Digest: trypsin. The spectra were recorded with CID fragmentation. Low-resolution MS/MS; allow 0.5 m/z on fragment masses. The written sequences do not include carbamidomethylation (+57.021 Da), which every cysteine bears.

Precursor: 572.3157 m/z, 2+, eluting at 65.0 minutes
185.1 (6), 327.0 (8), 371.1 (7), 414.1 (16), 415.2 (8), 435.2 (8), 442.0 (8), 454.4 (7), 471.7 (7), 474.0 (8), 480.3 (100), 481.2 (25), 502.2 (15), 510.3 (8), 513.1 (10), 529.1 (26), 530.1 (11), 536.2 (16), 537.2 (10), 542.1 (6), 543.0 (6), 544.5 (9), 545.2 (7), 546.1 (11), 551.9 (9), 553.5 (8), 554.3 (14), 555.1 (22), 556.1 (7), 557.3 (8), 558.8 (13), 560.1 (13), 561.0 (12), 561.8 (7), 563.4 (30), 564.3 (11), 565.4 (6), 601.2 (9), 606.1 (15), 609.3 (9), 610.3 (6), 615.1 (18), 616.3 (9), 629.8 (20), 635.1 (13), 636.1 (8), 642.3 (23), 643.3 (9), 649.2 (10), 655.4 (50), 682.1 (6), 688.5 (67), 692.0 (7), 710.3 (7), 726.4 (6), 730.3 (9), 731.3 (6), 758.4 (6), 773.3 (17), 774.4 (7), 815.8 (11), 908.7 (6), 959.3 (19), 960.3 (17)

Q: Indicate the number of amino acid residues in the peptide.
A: A total of 10 residues.

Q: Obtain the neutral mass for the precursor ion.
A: Take the m/z, subtract 1.00728, multiply what remains by 2, and you get 1142.617 Da.

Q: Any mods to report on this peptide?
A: Nope.

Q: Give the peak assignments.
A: 414.1: y4; 529.1: y5 +D; 642.3: y6 +L; 773.3: y7 +M; 959.3: y8 +W; 480.3: y8^2; 185.1: b2 +AI; 371.1: b3 +W; 502.2: b4 +M; 730.3: b6 +LD; 563.4: precursor-H2O^2; 530.1: y5 iso1; 643.3: y6 iso1; 774.4: y7 iso1

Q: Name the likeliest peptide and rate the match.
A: AIWMLDPGIK
Assignment confidence: 0.99
Alternatives: none found

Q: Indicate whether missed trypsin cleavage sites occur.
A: It has none.

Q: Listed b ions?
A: b2, b3, b4 and b6.

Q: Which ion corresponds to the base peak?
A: Identity of m/z 480.3: y8^2 - the last 8 residues (WMLDPGIK), charge 2+.